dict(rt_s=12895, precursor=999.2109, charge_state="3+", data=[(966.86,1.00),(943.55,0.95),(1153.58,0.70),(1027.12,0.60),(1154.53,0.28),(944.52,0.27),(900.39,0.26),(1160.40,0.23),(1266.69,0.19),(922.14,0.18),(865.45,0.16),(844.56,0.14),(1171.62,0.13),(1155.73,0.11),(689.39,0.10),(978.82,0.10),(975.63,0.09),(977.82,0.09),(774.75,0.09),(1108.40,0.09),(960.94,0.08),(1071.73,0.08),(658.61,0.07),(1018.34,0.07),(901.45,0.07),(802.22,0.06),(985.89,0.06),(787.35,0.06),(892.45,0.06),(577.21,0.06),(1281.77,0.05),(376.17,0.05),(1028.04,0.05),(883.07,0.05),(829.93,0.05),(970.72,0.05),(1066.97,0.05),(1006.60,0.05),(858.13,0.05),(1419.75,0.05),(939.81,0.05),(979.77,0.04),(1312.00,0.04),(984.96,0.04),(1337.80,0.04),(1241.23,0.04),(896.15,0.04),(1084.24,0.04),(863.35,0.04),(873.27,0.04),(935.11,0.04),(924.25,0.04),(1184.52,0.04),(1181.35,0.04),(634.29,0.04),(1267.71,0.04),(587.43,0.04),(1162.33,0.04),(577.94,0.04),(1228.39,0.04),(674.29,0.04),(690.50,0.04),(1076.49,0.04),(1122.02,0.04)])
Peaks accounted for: 587.43 y7; 1153.58 y14; 1266.69 y15; 1337.80 y16; 774.75 y18++; 858.13 y19++; 1027.12 y23++; 1076.49 y24++; 844.56 b6; 943.55 b7; 1281.77 b11; 922.14 b16++; 970.72 b17++; 873.27 b16-H3PO4++; 865.45 b15++ or y20-H3PO4++; 978.82 b18-H3PO4++ or y22++; 966.86 prec-H3PO4+++; 944.52 b7 M+1; 1154.53 y14 M+1; 1267.71 y15 M+1
Proposed peptide: [TMT6plex]-ETSLLAVPGALS[Phospho]PLAIPNAAAAAAAAAAGR
Estimated probability: 90%
Mods: a TMT 6/10/11-plex tag on the N-terminus and phosphorylation on S12
Molecular formula: C126[13C]4H221N35[15N]O42P
Theoretical neutral mass: 2994.6106 Da
Precursor mass error: +0.1 ppm
Cleavages seen: 9 of 29
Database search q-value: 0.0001
Protein: Polypyrimidine tract-binding protein 2 (Ptbp2, Q91Z31)
Residues: 297-326
Taxon: Mus musculus
Measured neutral mass: 2994.611 Da
Order taken from the database: E1-A6, P8-L11, P13-L14, N18-A23, A24-R30

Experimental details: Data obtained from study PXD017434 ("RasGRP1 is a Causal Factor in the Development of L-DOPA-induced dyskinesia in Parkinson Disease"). The sample material stems from Mus musculus. Digest: trypsin. Instrument: Orbitrap Fusion (fragmentation by CID). Fragment tolerance: 0.5 m/z.